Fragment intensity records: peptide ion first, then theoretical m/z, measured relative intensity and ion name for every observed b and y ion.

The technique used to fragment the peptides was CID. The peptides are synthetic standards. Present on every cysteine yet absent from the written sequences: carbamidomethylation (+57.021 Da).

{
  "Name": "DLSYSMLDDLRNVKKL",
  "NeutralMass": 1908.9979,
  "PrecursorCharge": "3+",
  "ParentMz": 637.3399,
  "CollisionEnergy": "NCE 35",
  "MZ": [229.1183, 244.1838, 260.1969, 301.2052, 316.1503, 379.2558, 388.2918, 435.7978, 479.2137, 487.3603, 493.3113, 550.8248, 566.2457, 601.4032, 607.3668, 655.3083, 672.8870, 697.2861, 712.3297, 716.4030, 757.5043, 761.8640, 797.9347, 810.3702, 825.9114, 841.4507, 870.5883, 889.9589, 897.9927, 925.3972, 985.6153, 1040.4241, 1100.6422, 1423.6522, 1522.7206, 1650.8156],
  "relInt": [31, 1, 6, 1, 15, 2, 2, 31, 3, 1, 20, 17, 8, 7, 40, 1, 62, 8, 2, 128, 5, 3, 295, 3, 2, 1000, 6, 12, 2, 3, 3, 2, 1, 2, 1, 1],
  "assignment": ["b2", "y4(2+)", "y2", "y5(2+)", "b3", "y6(2+)", "y3", "y7(2+)", "b4", "y4", "y8(2+)", "y9(2+)", "b5", "y5", "y10(2+)", "b11(2+)", "y11(2+)", "b6", "b12(2+)", "y12(2+)", "y6", "b13(2+)", "y13(2+)", "b7", "b14(2+)", "y14(2+)", "y7", "b15(2+)", "y15(2+)", "b8", "y8", "b9", "y9", "b12", "b13", "b14"]
}

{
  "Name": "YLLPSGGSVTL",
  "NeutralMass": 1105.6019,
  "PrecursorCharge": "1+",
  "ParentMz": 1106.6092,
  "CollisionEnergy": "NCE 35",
  "MZ": [332.2180, 390.2387, 419.2500, 476.2715, 487.2915, 533.2930, 574.3235, 620.3250, 631.3450, 688.3665, 717.3777, 775.3985, 830.4618, 874.4669, 943.5459, 975.5146],
  "relInt": [12, 7, 1, 3, 5, 18, 14, 11, 21, 43, 1000, 59, 385, 349, 3, 222],
  "assignment": ["y3", "b3", "y4", "y5", "b4", "y6", "b5", "y7", "b6", "b7", "y8", "b8", "y9", "b9", "y10", "b10"]
}

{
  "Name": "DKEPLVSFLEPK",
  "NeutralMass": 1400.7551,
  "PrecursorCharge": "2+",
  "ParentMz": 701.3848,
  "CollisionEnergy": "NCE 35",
  "MZ": [244.1292, 244.1656, 373.1718, 373.2082, 385.2082, 410.2342, 470.2245, 486.2922, 515.2844, 515.3026, 579.8057, 579.8239, 583.3086, 628.3321, 633.3607, 643.8714, 682.3770, 720.3926, 769.4091, 819.4611, 916.4775, 932.5452, 1029.5615, 1029.5979, 1158.6041, 1158.6405, 1255.6569],
  "relInt": [168, 168, 283, 283, 15, 5, 15, 20, 26, 26, 55, 55, 33, 13, 39, 234, 109, 159, 20, 66, 21, 26, 1000, 1000, 385, 385, 9],
  "assignment": ["b2", "y2", "b3", "y3", "b7(2+)", "y7(2+)", "b4", "y4", "b9(2+)", "y9(2+)", "b10(2+)", "y10(2+)", "b5", "b11(2+)", "y5", "y11(2+)", "b6", "y6", "b7", "y7", "b8", "y8", "b9", "y9", "b10", "y10", "b11"]
}

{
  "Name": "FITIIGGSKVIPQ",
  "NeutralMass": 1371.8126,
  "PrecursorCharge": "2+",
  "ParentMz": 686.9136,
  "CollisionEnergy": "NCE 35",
  "MZ": [244.1292, 261.1598, 336.2080, 357.2133, 362.2074, 449.7715, 456.2816, 459.2764, 475.2915, 506.3135, 508.8106, 556.8373, 565.3526, 584.3766, 588.3755, 613.3793, 613.8790, 645.3970, 671.4086, 702.4185, 728.4301, 785.4516, 789.4505, 898.5356, 917.5455, 1011.6197, 1016.6139, 1112.6674, 1129.6980, 1225.7515, 1226.7507],
  "relInt": [333, 6, 1, 31, 5, 1, 4, 2, 17, 1, 7, 8, 21, 18, 36, 20, 105, 19, 7, 4, 30, 87, 9, 32, 20, 4, 74, 10, 1000, 13, 18],
  "assignment": ["y2", "b2", "y6(2+)", "y3", "b3", "y9(2+)", "y4", "b9(2+)", "b4", "y10(2+)", "b10(2+)", "y11(2+)", "b11(2+)", "y5", "b5", "y12(2+)", "b12(2+)", "b6", "y6", "b7", "y7", "y8", "b8", "y9", "b9", "y10", "b10", "y11", "b11", "y12", "b12"]
}